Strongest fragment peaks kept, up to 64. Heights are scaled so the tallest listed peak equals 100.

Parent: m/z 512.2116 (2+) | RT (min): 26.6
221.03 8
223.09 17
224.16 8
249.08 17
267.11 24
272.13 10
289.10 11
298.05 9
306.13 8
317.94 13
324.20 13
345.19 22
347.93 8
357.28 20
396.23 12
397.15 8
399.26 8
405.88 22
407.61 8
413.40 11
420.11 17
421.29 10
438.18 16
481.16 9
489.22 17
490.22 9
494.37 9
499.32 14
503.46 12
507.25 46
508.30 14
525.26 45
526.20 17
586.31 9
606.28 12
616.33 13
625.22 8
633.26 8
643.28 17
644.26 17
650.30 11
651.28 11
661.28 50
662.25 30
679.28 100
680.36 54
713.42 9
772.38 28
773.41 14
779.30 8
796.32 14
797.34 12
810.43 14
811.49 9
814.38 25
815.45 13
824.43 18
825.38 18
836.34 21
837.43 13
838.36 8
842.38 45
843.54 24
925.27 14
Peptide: EHGNSPGYY
Estimated confidence: very high, 99%
Molecular formula: C45H58N12O16
Mass error: -0.7 ppm
Intensity explained: 50%
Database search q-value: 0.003
Source protein: Ribulose bisphosphate carboxylase small subunit 1A, chloroplastic (RBCS-1A, P10795)
Taxon: Arabidopsis thaliana
Precursor neutral mass: 1022.409 Da
Peptide ends: one end was not made by the enzyme
Order not shown by the fragments: E1-H2, P6-G7
Peak labels:
221.03 8 n/a
223.09 17 n/a
224.16 8 n/a
249.08 17 b2-H2O
267.11 24 b2
272.13 10 n/a
289.10 11 n/a
298.05 9 n/a
306.13 8 b3-H2O
317.94 13 n/a
324.20 13 b3
345.19 22 y2
347.93 8 n/a
357.28 20 n/a
396.23 12 n/a
397.15 8 n/a
399.26 8 n/a
405.88 22 n/a
407.61 8 n/a
413.40 11 n/a
420.11 17 n/a
421.29 10 n/a
438.18 16 b4
481.16 9 n/a
489.22 17 n/a
490.22 9 n/a
494.37 9 n/a
499.32 14 y4
503.46 12 p-H2O²⁺
507.25 46 b5-H2O
508.30 14 b5-H2O 13C
525.26 45 b5
526.20 17 b5 13C
586.31 9 y5
606.28 12 n/a
616.33 13 n/a
625.22 8 n/a
633.26 8 n/a
643.28 17 n/a
644.26 17 n/a
650.30 11 n/a
651.28 11 n/a
661.28 50 b7-H2O
662.25 30 n/a
679.28 100 b7
680.36 54 b7 13C
713.42 9 n/a
772.38 28 n/a
773.41 14 n/a
779.30 8 n/a
796.32 14 n/a
797.34 12 n/a
810.43 14 n/a
811.49 9 n/a
814.38 25 n/a
815.45 13 n/a
824.43 18 b8-H2O
825.38 18 b8-NH3
836.34 21 n/a
837.43 13 n/a
838.36 8 n/a
842.38 45 b8
843.54 24 b8 13C
925.27 14 n/a

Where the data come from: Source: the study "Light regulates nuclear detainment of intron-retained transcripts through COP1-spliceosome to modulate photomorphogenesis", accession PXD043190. Derived from Arabidopsis thaliana. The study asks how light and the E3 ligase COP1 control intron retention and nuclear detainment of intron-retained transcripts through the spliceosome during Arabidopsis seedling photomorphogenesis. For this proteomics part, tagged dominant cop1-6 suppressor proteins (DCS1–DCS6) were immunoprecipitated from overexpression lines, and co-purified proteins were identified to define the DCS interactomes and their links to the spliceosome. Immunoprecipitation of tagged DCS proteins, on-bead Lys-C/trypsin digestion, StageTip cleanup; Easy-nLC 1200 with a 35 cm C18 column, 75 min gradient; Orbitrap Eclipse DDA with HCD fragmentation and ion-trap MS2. Sample details: genotype: DCS5 overexpression (YFP tag); treatment: immunoprecipitation bait DCS5 (YFP tag). Digestion enzyme: trypsin. Fragmentation was carried out by HCD. Fragment m/z values are accurate only to about 0.5.